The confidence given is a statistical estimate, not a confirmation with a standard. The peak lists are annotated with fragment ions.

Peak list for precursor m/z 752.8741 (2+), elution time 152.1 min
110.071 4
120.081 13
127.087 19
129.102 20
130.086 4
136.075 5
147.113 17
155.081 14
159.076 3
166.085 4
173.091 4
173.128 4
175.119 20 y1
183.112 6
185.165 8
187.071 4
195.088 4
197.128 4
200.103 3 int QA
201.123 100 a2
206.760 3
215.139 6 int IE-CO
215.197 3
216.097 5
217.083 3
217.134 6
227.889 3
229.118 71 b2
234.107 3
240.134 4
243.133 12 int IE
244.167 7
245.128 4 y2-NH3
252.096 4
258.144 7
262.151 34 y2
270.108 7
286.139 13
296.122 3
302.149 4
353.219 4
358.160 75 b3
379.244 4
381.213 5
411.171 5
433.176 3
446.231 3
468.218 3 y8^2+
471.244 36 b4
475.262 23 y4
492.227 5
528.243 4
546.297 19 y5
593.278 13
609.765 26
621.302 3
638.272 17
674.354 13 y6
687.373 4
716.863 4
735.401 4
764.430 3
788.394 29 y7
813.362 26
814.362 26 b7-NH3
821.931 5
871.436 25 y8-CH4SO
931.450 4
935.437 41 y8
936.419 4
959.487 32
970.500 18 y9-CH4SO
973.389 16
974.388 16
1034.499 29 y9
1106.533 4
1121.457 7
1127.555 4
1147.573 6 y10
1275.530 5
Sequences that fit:
* DIELVM(ox)NQANVSR (prob. 99%)
Modified residues: oxidation on M6 | Formula: C61H105N19O23S | Calculated monoisotopic mass: 1503.7351 Da | Error: -1.0 ppm | Intensity explained: 57% | Backbone bonds with an ion: 10 of 12 | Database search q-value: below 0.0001 | Protein: NAC-A/B domain-containing protein (TRIADDRAFT_38286, B3S8H1) | Measured neutral mass: 1503.734 Da | Residues the ladder does not order: D1-I2, N10-V11
Further peaks fit a co-eluting peptide: LDGPFC(cam)GYTSEEK/2 at m/z 751.83, with y1 147.113, b3 286.139, y4 492.227, y5 593.278, y7 813.362, y8 973.389

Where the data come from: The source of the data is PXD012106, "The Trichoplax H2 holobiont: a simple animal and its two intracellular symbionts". Organism(s): Trichoplax sp. H2. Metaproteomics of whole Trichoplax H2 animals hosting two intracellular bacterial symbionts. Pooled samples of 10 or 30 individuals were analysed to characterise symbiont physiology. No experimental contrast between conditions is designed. Experimental condition: material: whole animals. Digested with trypsin. Fragment spectra were generated by HCD and measured on Q Exactive.